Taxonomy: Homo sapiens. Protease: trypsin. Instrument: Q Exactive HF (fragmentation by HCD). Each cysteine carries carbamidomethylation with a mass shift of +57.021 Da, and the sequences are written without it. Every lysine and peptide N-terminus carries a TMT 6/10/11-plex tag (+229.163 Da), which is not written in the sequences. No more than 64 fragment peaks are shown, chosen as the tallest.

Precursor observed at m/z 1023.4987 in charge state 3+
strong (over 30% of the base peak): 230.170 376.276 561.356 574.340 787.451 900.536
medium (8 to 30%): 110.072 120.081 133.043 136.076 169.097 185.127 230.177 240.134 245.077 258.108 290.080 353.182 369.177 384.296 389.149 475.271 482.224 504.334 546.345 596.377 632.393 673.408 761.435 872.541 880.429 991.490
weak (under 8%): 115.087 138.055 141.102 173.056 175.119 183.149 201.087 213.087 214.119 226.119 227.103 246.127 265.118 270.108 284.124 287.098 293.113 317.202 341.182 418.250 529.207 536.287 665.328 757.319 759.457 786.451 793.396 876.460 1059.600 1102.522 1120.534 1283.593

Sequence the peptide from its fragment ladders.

Precursor m/z 1023.4987, charge 3+, neutral mass 3067.474 Da.

y ions in order from the C-terminus, measured from water plus a proton (19.018):
y1 376.276: +357.258 = K(+229.16)
y2 504.334: +128.058 = Q
y3 561.356: +57.022 = G
y4 632.393: +71.037 = A
y5 761.435: +129.042 = E
y6 876.460: +115.025 = D
y7 991.490: +115.030 = D
y8 1120.534: +129.044 = E
y9 1283.593: +163.059 = Y
Remainder from the last y ion to MH+: 1784.89 = a stretch of undetermined residues

b ladder from the N-terminus, baseline proton = 1.007:
b1 317.202: +316.195 = S with the terminal +229.16
b2 418.250: +101.048 = T
b3 475.271: +57.021 = G
b4 574.340: +99.069 = V
b5 673.408: +99.068 = V
b6 787.451: +114.043 = N
b7 900.536: +113.085 = L/I

Between the cleavages of b 900.536 and y 1283.593, by the precursor mass: 885.36 = a stretch of undetermined residues

Sequence with mass gaps: STGVVNL[gap 885.36]YEDDEAGQK. Any L could be I.

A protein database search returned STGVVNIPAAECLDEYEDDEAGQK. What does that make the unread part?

885.36 Da is PAAEC[+57.0215]LDE, whose residues add up to 885.354.
Peptide mass: 3067.470 Da (calculated).

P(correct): 99%
Ion assignments: immonium C(cam) 133.043, immonium Y 136.076, int. PA-CO 141.102, int. PA 169.097, int. AE 201.087, int. VN 214.119, intact tag 230.170, int. PAA 240.134, int. DE 245.077, int. EAG 258.108, int. EY-CO 265.118, int. EC 290.080, int. EY 293.113, b1+ 317.202, int. PAAE 369.177, y1+ 376.276, int. CLD 389.149, b2+ 418.250, b3+ 475.271, y2+ 504.334, int. PAAEC 529.207, a4+ 546.345, y3+ 561.356, b4+ 574.340, y4+ 632.393, b5+ 673.408, a6+ 759.457, y5+ 761.435, b6+ 787.451, a7+ 872.541, y6+ 876.460, b7+ 900.536, y7+ 991.490, y8-H2O+ 1102.522, y8+ 1120.534, y9+ 1283.593